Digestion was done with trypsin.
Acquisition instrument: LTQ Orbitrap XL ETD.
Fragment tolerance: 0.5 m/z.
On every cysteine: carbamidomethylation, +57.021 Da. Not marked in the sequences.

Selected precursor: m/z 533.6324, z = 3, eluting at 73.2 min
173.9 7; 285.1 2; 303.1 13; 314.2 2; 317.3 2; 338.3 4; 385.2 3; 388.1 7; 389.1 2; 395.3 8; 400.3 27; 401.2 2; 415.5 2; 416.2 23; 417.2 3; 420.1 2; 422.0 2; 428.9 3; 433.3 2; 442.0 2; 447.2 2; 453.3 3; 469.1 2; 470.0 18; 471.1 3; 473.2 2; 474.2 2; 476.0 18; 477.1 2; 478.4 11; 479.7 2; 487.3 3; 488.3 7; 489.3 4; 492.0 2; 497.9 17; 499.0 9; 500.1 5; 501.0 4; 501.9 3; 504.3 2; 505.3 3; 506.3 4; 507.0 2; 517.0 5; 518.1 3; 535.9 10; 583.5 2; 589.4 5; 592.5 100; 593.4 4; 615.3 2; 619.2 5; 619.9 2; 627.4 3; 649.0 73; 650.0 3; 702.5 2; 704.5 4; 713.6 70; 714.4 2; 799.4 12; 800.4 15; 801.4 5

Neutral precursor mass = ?
Evaluating 3 × (m/z − 1.00728) gives 1597.875 Da.

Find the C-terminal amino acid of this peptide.
K, lysine.

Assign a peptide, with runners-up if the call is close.
[+42.0106]-MEIIDRPLSELIK (0.99)

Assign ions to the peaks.
y5 at 589.4, y6 +L at 702.5, y7 +P at 799.4, y7++ at 400.3, y8++ +R at 478.4, y9++ +D at 535.9, y10++ +I at 592.5, y11++ +I at 649.0, y12++ +E at 713.6, y12+++ at 476.0, b2 +[+42.0106]-ME at 303.1, b3 +I at 416.2, b6 +IDR at 800.4, a3 at 388.1, y12-H2O+++ or y8-NH3++ at 470.0, b3 iso1 at 417.2, b6 iso1 at 801.4